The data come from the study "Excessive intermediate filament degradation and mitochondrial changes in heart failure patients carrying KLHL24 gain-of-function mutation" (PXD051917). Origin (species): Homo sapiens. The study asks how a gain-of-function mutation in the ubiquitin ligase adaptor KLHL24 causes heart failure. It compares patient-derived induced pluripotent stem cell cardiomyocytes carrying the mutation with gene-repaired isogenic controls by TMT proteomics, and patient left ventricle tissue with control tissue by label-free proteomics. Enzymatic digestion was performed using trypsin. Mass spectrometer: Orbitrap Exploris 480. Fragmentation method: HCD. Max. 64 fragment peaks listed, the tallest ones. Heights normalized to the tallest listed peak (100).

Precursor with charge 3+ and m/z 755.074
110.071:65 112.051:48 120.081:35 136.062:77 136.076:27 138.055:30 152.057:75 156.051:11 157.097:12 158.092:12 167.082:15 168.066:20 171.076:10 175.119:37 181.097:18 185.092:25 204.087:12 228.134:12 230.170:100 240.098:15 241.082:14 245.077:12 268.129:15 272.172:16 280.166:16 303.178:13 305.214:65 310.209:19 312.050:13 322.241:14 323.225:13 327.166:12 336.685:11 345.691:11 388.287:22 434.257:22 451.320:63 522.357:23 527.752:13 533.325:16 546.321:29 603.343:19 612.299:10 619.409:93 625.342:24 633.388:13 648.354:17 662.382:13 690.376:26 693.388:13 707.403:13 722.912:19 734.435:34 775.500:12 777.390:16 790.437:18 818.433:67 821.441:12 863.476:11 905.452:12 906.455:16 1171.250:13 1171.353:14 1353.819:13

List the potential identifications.
[+304.2071]-PSNSQPTSPSLEDPAK[+304.2071] (confident, 99%)

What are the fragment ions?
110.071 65 n/a
112.051 48 n/a
120.081 35 n/a
136.062 77 n/a
136.076 27 n/a
138.055 30 n/a
152.057 75 n/a
156.051 11 n/a
157.097 12 n/a
158.092 12 n/a
167.082 15 n/a
168.066 20 n/a
171.076 10 n/a
175.119 37 n/a
181.097 18 n/a
185.092 25 n/a
204.087 12 n/a
228.134 12 n/a
230.170 100 n/a
240.098 15 n/a
241.082 14 n/a
245.077 12 n/a
268.129 15 n/a
272.172 16 n/a
280.166 16 n/a
303.178 13 n/a
305.214 65 whole tag
310.209 19 y(3)²⁺
312.050 13 n/a
322.241 14 n/a
323.225 13 n/a
327.166 12 internal-QPT
336.685 11 n/a
345.691 11 n/a
388.287 22 n/a
434.257 22 n/a
451.320 63 y(1)
522.357 23 y(2)
527.752 13 n/a
533.325 16 n/a
546.321 29 n/a
603.343 19 b(3)
612.299 10 n/a
619.409 93 y(3)
625.342 24 n/a
633.388 13 n/a
648.354 17 n/a
662.382 13 a(4)
690.376 26 b(4)
693.388 13 n/a
707.403 13 n/a
722.912 19 n/a
734.435 34 y(4)
775.500 12 n/a
777.390 16 n/a
790.437 18 a(5)
818.433 67 b(5)
821.441 12 n/a
863.476 11 y(5)
905.452 12 n/a
906.455 16 n/a
1171.250 13 n/a
1171.353 14 n/a
1353.819 13 n/a

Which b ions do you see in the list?
b3, b4 and b5.

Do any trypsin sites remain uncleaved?
The peptide contains none.